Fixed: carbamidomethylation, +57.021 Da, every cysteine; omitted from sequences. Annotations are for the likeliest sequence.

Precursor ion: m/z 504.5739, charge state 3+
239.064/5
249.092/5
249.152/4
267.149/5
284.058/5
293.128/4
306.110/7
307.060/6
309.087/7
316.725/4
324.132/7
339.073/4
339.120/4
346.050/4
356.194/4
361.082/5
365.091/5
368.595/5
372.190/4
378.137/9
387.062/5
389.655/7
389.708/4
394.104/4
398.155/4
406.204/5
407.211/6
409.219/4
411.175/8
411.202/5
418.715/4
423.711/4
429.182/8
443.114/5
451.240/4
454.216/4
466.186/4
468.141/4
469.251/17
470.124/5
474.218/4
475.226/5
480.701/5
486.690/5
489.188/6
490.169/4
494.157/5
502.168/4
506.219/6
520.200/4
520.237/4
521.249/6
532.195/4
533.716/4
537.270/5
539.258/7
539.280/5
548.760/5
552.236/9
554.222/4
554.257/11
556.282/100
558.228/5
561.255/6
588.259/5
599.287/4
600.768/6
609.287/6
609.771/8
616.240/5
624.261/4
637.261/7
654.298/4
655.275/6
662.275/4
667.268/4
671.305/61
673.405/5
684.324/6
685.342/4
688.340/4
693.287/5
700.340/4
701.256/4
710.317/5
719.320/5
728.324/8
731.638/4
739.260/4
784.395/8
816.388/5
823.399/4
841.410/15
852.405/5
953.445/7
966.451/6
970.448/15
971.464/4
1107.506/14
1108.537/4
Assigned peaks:
mz,ion
469.251,y(3) +FFR
556.282,y(4) +S
784.395,y(6) +IN[+0.9840]
970.448,y(8) +EG
1107.506,y(9) +H
554.257,y(9) 2+
671.305,b(5)
728.324,b(6) +G
841.410,b(7) +I
451.240,y(3)-H2O
539.258,y(4)-NH3
609.287,y(10)-H2O 2+
609.771,y(10)-NH3 2+
710.317,b(6)-H2O
823.399,b(7)-H2O
429.182,int(YQH)
Interpretation: IYQHEGIN[+0.9840]SFFR (0.99)
PTMs: deamidation on N8
Elemental formula: C70H98N18O20
Mass error: -13.6 ppm
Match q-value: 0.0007
Measured neutral mass: 1510.700 Da

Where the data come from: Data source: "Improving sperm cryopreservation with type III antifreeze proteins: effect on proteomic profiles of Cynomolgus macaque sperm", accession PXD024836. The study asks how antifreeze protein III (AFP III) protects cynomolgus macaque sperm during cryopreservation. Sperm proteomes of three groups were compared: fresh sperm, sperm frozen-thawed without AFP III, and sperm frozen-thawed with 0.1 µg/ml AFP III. The sample: organism: Macaca fascicularis; material: sperm. The protease here was trypsin. Data acquired on timsTOF Pro.